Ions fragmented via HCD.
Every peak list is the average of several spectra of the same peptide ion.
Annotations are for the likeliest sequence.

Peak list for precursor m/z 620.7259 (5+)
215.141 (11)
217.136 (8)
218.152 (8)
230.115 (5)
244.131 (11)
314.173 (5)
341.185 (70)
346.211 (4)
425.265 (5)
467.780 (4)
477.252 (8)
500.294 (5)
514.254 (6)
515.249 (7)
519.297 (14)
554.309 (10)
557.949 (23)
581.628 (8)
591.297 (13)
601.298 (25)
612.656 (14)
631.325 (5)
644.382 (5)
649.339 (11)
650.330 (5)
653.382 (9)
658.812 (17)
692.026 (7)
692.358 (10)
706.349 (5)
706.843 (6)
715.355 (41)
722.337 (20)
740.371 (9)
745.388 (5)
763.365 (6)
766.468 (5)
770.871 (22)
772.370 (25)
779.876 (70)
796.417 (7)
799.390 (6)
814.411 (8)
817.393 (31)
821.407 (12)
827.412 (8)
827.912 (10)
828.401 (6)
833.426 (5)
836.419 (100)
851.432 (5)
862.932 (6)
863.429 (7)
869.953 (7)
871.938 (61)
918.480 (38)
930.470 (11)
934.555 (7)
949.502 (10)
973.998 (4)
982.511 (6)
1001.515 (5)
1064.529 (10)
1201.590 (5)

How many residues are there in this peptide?
28 residues in total.

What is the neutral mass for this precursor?
In daltons, 3098.593, from (m/z − 1.00728) × 5.

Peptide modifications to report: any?
None.

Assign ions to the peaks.
217.136 -> a2, 218.152 -> y2, 244.131 -> int DK, 314.173 -> int AIE, 346.211 -> y3, 477.252 -> y4, 557.949 -> y14^3+, 581.628 -> y15^3+, 591.297 -> y5, 601.298 -> y10^2+, 658.812 -> y11^2+, 706.349 -> y12-18^2+, 706.843 -> y12-17^2+, 715.355 -> y12^2+, 722.337 -> y6, 770.871 -> y13-18^2+, 779.876 -> y13^2+, 821.407 -> y7, 827.412 -> y14-18^2+, 827.912 -> y14-17^2+, 828.401 -> y14-17^2+ iso1, 836.419 -> y14^2+, 862.932 -> y15-18^2+, 863.429 -> y15-17^2+, 871.938 -> y15^2+, 949.502 -> y8, 1064.529 -> y9, 1201.590 -> y10

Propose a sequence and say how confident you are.
FPAIIYGGKEAPLAIELDHDKVMNMQAK
Estimated probability: 99%
Next best: nothing close